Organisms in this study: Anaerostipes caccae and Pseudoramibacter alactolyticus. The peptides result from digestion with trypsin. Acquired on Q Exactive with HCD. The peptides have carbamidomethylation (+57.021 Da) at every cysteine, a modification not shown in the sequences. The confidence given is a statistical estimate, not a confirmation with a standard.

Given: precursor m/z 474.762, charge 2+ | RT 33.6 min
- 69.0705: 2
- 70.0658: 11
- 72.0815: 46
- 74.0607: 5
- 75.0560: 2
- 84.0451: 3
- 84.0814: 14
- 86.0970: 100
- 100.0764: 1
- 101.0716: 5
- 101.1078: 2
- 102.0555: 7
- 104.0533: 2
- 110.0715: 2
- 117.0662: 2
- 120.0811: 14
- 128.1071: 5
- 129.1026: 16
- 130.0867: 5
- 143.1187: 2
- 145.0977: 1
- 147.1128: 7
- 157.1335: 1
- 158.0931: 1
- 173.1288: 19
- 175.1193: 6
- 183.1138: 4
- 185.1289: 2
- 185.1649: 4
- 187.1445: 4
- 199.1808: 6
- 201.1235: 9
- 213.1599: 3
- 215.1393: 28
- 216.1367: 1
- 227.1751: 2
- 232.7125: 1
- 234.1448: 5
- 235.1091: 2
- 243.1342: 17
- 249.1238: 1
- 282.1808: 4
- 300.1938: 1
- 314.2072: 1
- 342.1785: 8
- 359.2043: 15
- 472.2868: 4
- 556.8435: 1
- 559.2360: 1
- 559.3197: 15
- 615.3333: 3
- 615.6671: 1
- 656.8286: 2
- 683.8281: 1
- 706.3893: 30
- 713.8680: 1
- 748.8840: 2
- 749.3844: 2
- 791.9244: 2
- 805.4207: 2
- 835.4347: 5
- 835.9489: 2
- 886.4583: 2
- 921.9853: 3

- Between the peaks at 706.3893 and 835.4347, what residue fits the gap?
  The difference is 129.0454, which corresponds to glutamate (E), residue mass 129.0426.

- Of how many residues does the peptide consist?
  Its length is 8 residues.

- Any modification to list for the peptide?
  Modifications to report: none.

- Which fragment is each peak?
  175.1193 y1 +R, 359.2043 y3 +PS, 472.2868 y4 +I, 559.3197 y5 +S, 706.3893 y6 +F, 835.4347 y7 +E, 243.1342 b2 +LE, 158.0931 y1-NH3, 342.1785 y3-NH3, 215.1393 a2, 173.1288 SI-CO internal, 183.1138 SI-H2O internal, 201.1235 SI internal, 235.1091 FS internal, 70.0658 imm(P), 84.0451 imm(E-H2O), 86.0970 imm(L/I), 102.0555 imm(E), 120.0811 imm(F)

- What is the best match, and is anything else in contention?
  LEFSIPSR (almost certain)

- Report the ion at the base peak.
  m/z 86.0970 is assigned as imm(L/I), that is, the immonium ion of leucine or isoleucine.

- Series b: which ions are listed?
  b2.

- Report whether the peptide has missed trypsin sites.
  There are none.